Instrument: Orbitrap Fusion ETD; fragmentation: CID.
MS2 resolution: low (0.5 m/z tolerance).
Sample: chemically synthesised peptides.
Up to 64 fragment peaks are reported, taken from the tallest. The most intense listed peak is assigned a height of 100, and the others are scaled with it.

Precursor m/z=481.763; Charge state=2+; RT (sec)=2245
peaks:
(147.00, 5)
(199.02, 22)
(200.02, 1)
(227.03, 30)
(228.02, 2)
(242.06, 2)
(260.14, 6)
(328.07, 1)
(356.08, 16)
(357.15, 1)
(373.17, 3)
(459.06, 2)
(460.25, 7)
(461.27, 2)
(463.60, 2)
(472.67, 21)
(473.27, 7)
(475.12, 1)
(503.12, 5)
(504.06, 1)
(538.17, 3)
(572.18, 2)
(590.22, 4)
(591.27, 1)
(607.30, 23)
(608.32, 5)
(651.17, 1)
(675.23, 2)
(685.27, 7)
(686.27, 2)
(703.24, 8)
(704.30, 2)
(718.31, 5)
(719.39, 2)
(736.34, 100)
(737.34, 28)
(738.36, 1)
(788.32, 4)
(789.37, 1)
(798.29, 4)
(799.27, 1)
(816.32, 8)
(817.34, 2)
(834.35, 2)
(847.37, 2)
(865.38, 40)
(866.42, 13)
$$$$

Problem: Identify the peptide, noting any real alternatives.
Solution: PEEFSLLK (very strong, 99%)

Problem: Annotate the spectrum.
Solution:
147.00,y1
199.02,a2
227.03,b2
242.06,y2-H2O
260.14,y2
356.08,b3
357.15,b3 13C
373.17,y3
460.25,y4
461.27,y4 13C
472.67,p-H2O^2
503.12,b4
504.06,b4 13C
572.18,b5-H2O
590.22,b5
591.27,b5 13C
607.30,y5
608.32,y5 13C
685.27,b6-H2O
703.24,b6
704.30,b6 13C
718.31,y6-H2O
736.34,y6
737.34,y6 13C
788.32,a7
798.29,b7-H2O
799.27,b7-H2O 13C
816.32,b7
817.34,b7 13C
847.37,y7-H2O
865.38,y7
866.42,y7 13C

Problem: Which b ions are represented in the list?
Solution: b2, b3, b4, b5, b6 and b7.

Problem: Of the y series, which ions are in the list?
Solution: y1, y2, y3, y4, y5, y6 and y7.

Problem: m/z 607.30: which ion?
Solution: The ion at m/z 607.30 is y5, corresponding to the last 5 residues (FSLLK), charge 1+.